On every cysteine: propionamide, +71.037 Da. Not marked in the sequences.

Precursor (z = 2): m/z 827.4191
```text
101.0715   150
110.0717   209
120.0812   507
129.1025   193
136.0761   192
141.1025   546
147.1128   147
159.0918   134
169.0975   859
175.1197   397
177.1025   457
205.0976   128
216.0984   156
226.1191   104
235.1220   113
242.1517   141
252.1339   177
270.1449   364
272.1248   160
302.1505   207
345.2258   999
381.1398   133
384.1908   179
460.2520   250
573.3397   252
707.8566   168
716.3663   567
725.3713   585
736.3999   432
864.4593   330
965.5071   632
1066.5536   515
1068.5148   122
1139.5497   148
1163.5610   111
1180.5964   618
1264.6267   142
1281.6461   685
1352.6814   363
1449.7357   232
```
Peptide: GFPATNTTQYLDGLR
Assignment confidence: 99%
Lower-ranked matches: nothing close
Modified residues: none
Monoisotopic mass: 1652.8158 Da
Error: +4.7 ppm
Cleavages seen: 12 of 14
Neutral mass: 1652.824 Da
Annotation: 101.07 -> Q immonium; 120.08 -> F immonium; 136.08 -> Y immonium; 141.10 -> int(PA-CO); 169.10 -> int(PA); 175.12 -> y1; 177.10 -> a2; 205.10 -> b2; 216.10 -> int(TN); 252.13 -> int(PAT-H2O); 270.14 -> int(PAT); 302.15 -> b3; 345.23 -> y3; 384.19 -> int(PATN); 460.25 -> y4; 573.34 -> y5; 716.37 -> y13-H2O++; 725.37 -> y13++; 736.40 -> y6; 864.46 -> y7; 965.51 -> y8; 1066.55 -> y9; 1163.56 -> y10-NH3; 1180.60 -> y10; 1264.63 -> y11-NH3; 1281.65 -> y11; 1352.68 -> y12; 1449.74 -> y13

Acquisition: Cleaved with trypsin. Spectrometer: Q Exactive.